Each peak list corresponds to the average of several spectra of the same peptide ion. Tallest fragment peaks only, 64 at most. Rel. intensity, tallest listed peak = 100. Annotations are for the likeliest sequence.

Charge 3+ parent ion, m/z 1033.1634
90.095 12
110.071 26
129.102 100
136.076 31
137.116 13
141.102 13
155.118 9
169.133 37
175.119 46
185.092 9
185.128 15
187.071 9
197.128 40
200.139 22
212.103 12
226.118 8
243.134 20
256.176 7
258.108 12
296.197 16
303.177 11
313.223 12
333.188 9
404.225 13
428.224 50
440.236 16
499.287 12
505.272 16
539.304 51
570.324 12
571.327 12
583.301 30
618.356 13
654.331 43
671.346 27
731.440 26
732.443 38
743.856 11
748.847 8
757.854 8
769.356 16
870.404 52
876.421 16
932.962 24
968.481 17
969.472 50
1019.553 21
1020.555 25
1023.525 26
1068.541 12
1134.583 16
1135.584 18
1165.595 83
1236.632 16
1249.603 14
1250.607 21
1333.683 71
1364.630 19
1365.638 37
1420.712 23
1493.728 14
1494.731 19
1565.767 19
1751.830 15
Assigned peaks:
1165.595: y_10
1333.683: y_12
870.404: y_7
539.304: y_4
428.224: b_4
969.472: y_8
175.119: y_1
654.331: y_5
197.128: int. PV
169.133: int. PV-CO
136.076: Y immonium
583.301: y_10^2+
671.346: b_6
110.071: H immonium
1420.712: y_13
1565.767: y_14-H2O
769.356: y_6
440.236: y_3
1236.632: y_11
296.197: int. PVV
1068.541: y_9
212.103: int. PN
303.177: y_2
185.092: int. SP
757.854: b_16^2+
748.847: b_16-H2O^2+
256.176: b_2
Proposed sequence: RVGDKDTGPNTGGMGAYSPAPVVTDDVHQR
Probability: 0.99
Modified residues: none; Monoisotopic mass: 3096.4683 Da; Backbone bonds with an ion: 17 of 29; Source protein: Phosphoribosylamine--glycine ligase (purD, P15640); Protein's organism: Escherichia coli

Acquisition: Organism of origin: Escherichia coli. Precursor fragmentation: HCD.